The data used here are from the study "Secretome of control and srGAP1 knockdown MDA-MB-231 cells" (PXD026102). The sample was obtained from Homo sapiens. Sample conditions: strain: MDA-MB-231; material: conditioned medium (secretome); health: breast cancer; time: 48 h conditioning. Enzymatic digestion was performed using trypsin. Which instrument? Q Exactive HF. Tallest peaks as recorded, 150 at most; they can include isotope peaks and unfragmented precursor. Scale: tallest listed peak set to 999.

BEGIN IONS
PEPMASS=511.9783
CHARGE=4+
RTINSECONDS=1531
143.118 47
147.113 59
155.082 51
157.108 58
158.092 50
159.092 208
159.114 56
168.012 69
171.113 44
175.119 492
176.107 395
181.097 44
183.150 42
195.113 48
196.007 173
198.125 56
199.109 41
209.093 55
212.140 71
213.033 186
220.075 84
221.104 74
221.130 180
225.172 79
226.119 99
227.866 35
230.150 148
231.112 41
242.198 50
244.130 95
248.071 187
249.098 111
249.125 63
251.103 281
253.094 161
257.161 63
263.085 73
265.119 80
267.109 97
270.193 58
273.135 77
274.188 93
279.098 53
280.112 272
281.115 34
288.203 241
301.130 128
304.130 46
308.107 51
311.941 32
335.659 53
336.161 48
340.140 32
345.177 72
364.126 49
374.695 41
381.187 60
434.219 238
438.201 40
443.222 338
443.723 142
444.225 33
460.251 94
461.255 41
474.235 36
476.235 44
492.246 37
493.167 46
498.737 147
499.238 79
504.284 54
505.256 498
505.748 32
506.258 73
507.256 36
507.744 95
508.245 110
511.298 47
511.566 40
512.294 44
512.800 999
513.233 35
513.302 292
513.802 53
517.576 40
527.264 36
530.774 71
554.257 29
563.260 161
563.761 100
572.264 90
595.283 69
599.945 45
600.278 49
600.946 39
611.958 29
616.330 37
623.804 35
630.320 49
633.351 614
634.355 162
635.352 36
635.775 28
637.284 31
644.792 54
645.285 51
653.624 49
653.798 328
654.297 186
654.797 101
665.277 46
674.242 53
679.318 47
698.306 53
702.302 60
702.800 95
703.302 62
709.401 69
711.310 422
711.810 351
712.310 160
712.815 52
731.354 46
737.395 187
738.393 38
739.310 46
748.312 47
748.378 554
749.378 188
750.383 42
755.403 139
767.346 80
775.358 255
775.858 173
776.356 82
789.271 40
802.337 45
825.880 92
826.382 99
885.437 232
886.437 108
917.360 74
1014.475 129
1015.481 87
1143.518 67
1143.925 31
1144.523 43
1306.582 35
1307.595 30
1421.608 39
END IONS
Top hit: SC(+57.02)FTKDYEEHDKAC(+57.02)VR
How sure: 0.99
Calculated monoisotopic mass: 2043.8779 Da; Precursor error: +3.0 ppm; Matched intensity: 62%; Organism: Homo sapiens; Order taken from the database: S1-C2
Peak labels: 157.108 y1-18, 158.092 y1-17, 175.119 y1, 212.140 int(TK-18), 220.075 a2, 221.130 int(FT-28), 230.150 int(TK), 231.112 int(FT-18), 244.130 int(KD), 248.071 b2, 249.098 int(EH-18), 249.125 int(FT), 251.103 int(DY-28), 253.094 int(HD), 257.161 y2-17, 267.109 int(EH), 274.188 y2, 279.098 int(DY), 280.112 int(C(+57.02)F-28), 281.115 int(C(+57.02)F-28) iso1, 304.130 b5-17^2, 308.107 int(C(+57.02)F), 345.177 int(TKD), 374.695 y6^2, 381.187 int(HDK), 434.219 y3, 443.222 y7^2, 443.723 y7^2 iso1, 444.225 y7^2 iso2, 492.246 int(FTKD), 498.737 y8-18^2, 499.238 y8-18^2 iso1, 505.256 y4, 506.258 y4 iso1, 507.744 y8^2, 508.245 y8^2 iso1, 563.260 y9-18^2, 563.761 y9-18^2 iso1, 572.264 y9^2, 599.945 y14^3, 600.278 y14^3 iso1, 616.330 y5-17, 633.351 y5, 634.355 y5 iso1, 644.792 y10-18^2, 645.285 y10-17^2, 653.798 y10^2, 654.297 y10^2 iso1, 654.797 y10^2 iso2, 702.302 y11-18^2, 702.800 y11-17^2, 703.302 y11-17^2 iso1, 711.310 y11^2, 711.810 y11^2 iso1, 712.310 y11^2 iso2, 712.815 y11^2 iso3, 731.354 y6-17, 739.310 b6, 748.378 y6, 749.378 y6 iso1, 750.383 y6 iso2, 775.358 y12^2, 775.858 y12^2 iso1, 776.356 y12^2 iso2, 825.880 y13^2, 826.382 y13^2 iso1, 885.437 y7, 886.437 y7 iso1, 1014.475 y8, 1015.481 y8 iso1, 1143.518 y9, 1144.523 y9 iso1, 1306.582 y10, 1307.595 y10 iso1, 1421.608 y11